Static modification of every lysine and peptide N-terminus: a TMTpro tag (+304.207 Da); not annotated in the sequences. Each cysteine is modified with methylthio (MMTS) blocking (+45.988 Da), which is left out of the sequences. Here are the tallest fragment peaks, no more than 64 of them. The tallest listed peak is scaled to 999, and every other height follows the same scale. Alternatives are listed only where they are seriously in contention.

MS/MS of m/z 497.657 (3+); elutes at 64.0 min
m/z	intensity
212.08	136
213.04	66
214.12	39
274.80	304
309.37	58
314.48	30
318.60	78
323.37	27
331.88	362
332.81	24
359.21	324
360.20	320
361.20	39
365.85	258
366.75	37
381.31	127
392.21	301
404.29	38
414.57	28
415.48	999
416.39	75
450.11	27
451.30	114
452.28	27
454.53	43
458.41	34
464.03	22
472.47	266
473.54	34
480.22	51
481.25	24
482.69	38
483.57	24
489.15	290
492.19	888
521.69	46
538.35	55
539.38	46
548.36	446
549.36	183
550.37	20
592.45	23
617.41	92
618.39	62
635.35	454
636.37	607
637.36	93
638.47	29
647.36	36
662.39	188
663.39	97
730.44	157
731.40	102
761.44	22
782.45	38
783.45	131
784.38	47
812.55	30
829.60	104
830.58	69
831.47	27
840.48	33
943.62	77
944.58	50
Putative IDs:
#1 AQLLVNPK	confident, 98%
PTMs: only the fixed ones
Molecular formula: C56[13C]14H121N13[15N]4O17
Theoretical neutral mass: 1489.9477 Da
Matched intensity: 45%
Cleavages seen: 5 of 7
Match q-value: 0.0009
Protein: Origin recognition complex subunit 2 (ORC2, Q13416)
Residues: 40-47
Precursor neutral mass: 1489.949 Da
Residues whose order the peaks leave open: A1-L3
Peak assignments: 451.30 y1+ | 548.36 y2+ | 274.80 y2++ | 662.39 y3+ | 331.88 y3++ | 761.44 y4+ | 381.31 y4++ | 617.41 b3+ | 730.44 b4+ | 365.85 b4++ | 829.60 b5+ | 415.48 b5++ | 943.62 b6+ | 472.47 b6++ | 812.55 b5-NH3+ | 452.28 y1+ iso1 | 549.36 y2+ iso1 | 663.39 y3+ iso1 | 830.58 b5+ iso1 | 944.58 b6+ iso1

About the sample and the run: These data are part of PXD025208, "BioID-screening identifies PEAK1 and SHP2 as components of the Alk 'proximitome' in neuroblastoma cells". Organism(s): Homo sapiens. Sample details: strain: neuroblastoma cell line expressing inducible ALK-BirA*; material: cells; extract: streptavidin pull-down of biotinylated proteins. The peptides result from digestion with trypsin. MS instrument: Orbitrap Fusion Lumos | fragmentation: CID. Expect fragment mass errors of up to 0.5 m/z.